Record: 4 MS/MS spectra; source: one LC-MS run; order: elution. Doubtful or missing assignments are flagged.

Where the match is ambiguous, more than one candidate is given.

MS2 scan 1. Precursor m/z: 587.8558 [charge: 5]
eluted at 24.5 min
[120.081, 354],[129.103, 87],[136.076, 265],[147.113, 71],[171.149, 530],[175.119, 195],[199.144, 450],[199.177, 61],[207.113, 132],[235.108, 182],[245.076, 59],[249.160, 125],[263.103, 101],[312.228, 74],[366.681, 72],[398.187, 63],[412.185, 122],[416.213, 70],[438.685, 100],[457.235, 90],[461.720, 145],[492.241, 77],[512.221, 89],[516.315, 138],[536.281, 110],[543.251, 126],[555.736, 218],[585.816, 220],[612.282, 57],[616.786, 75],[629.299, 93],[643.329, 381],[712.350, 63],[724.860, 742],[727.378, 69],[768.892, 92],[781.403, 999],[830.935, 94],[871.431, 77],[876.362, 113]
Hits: none found

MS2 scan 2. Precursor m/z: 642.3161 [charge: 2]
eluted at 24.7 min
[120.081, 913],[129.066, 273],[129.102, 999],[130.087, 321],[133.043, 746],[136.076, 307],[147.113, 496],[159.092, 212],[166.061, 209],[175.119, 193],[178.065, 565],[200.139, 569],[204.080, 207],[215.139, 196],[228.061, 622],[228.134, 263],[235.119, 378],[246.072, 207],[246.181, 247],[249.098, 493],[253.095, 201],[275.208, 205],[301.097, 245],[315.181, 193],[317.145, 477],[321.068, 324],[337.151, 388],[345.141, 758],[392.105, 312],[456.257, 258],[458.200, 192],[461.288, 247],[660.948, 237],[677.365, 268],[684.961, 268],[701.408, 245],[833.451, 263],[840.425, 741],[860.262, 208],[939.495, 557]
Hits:
* [Carbamyl]-SDVVYTDWKK (0.85)
PTMs: carbamylation on the N-terminus
Species: Homo sapiens
Order taken from the database: S1-D2, T6-D7
Peak assignments:
y(1)-H2O: 129.102
b(3): 345.141
y(6): 840.425
b(2)-H2O: 228.061
y(7): 939.495
y(1): 147.113
a(3): 317.145
y(1)-NH3: 130.087
imm. Y: 136.076
y(5): 677.365
y(3): 461.288
imm. W: 159.092
b(2): 246.072
y(2): 275.208

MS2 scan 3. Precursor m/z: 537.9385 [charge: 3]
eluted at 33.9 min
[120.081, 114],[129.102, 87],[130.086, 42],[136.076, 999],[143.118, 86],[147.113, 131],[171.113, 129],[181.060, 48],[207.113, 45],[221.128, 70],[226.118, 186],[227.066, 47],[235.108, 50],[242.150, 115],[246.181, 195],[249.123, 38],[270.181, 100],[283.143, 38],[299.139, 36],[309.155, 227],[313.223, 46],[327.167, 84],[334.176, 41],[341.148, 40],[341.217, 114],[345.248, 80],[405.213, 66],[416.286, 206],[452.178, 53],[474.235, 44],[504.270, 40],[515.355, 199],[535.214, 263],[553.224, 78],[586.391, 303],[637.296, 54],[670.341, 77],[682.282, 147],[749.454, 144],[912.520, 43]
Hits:
* [Glu->pyro-Glu]-EDPQTFYYAVAVVK (0.70)
Peak assignments:
imm. Y: 136.076
y(6): 586.391
b(5)-H2O: 535.214
PQT-H2O internal: 309.155
y(4): 416.286
y(5): 515.355
y(2): 246.181
PQ internal: 226.118
b(6)-H2O: 682.282
y(7): 749.454
y(1): 147.113
AV internal: 171.113
AVA internal: 242.150
AVAV internal: 341.217
imm. F: 120.081
VAV internal: 270.181
y(1)-H2O: 129.102
AV-CO internal: 143.118
PQT internal: 327.167
y(3): 345.248
b(5): 553.224
TF-CO internal: 221.128
YAVA internal: 405.213
PQTFY internal: 637.296
b(4): 452.178
YA internal: 235.108
b(2): 227.066
YA-CO internal: 207.113
PQTF internal: 474.235
y(8): 912.520
y(1)-NH3: 130.086
YAV internal: 334.176
DPQ internal: 341.148
TF internal: 249.123

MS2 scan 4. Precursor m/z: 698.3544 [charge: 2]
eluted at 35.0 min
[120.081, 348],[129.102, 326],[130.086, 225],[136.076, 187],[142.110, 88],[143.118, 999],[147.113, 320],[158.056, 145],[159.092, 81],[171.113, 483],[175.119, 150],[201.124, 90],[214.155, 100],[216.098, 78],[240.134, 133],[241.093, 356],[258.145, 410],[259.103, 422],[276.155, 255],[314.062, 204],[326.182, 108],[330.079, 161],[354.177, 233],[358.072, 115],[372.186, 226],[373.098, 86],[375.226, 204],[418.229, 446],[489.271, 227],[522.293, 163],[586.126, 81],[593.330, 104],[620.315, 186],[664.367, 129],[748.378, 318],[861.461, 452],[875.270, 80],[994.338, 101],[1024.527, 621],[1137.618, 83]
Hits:
* [Carbamyl]-NTLYLQMNSLR (0.85)
PTMs: carbamylation on the N-terminus
Order taken from the database: M7-L10
Peak assignments:
y(8): 1024.527
y(7): 861.461
b(2): 259.103
b(2)-H2O: 241.093
y(6): 748.378
b(3)-H2O: 354.177
b(3): 372.186
imm. Y: 136.076
y(5): 620.315
y(1): 175.119
b(1): 158.056
y(9): 1137.618

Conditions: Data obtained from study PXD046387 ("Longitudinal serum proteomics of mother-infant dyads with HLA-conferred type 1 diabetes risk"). The sample was sourced from Homo sapiens. Recorded for this sample: material: serum; clinical group: HLA-conferred type 1 diabetes risk; time: time of delivery. Peptides were produced with trypsin as the protease. The instrument in this experiment was Q Exactive HF; ions were fragmented by HCD.